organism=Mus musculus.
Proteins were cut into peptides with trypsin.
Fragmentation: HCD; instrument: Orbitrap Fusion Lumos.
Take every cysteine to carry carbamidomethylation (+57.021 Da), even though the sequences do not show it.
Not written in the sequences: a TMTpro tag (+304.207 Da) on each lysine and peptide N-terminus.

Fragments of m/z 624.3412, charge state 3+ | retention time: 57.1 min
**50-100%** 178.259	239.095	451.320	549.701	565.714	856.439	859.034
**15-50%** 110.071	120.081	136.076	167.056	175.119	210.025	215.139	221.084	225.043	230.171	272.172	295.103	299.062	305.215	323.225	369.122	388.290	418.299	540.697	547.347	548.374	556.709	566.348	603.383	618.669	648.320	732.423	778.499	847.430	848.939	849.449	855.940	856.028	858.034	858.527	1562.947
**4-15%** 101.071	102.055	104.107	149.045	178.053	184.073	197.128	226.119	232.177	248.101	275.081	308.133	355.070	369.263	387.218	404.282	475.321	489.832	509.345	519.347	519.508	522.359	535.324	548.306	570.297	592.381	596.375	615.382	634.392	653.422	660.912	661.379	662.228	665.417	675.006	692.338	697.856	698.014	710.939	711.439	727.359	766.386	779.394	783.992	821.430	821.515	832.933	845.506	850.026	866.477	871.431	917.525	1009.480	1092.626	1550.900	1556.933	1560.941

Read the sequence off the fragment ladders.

For precursor m/z 624.3412 and charge 3+: neutral mass 1870.002 Da.

The y series goes from the C-terminus, and its starting value is water plus a proton (19.018):
y1 175.119: +156.101 = R
y2 272.172: +97.053 = P
y 866.477: +594.305 = a gap that this step does not resolve
Taking the last y ion from MH+ leaves 1004.53 = a gap that this step does not resolve

b ladder from the N-terminus, baseline proton = 1.007:
b1 418.299: +417.292 = L/I with the terminal +304.21
b2 475.321: +57.022 = G
b3 603.383: +128.062 = Q
b4 732.423: +129.040 = E
b5 845.506: +113.083 = L/I

Joining the ladders at b 845.506 and y 866.477: 160.03 = C(+57.02)

From these steps alone: LGQELC[594.305 Da]PR. I and L are not distinguished.

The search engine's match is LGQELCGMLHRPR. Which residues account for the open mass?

GMLHR accounts for the 594.305 gap (calc. 594.306).
Whole peptide: calculated 1869.999 Da, measured 1870.002.

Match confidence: 0.99
Ion assignments: imm Q at 101.07, imm E at 102.06, imm H at 110.07, y1 at 175.12, y2 at 272.17, intact tag at 305.22, b1 at 418.30, b2 at 475.32, y4-NH3 at 548.31, y9^2 at 570.30, b3 at 603.38, parent-NH3^3 at 618.67, y12^2 at 727.36, b4 at 732.42, b5 at 845.51, y7-NH3 at 849.45, y7 at 866.48, y8-NH3 at 1009.48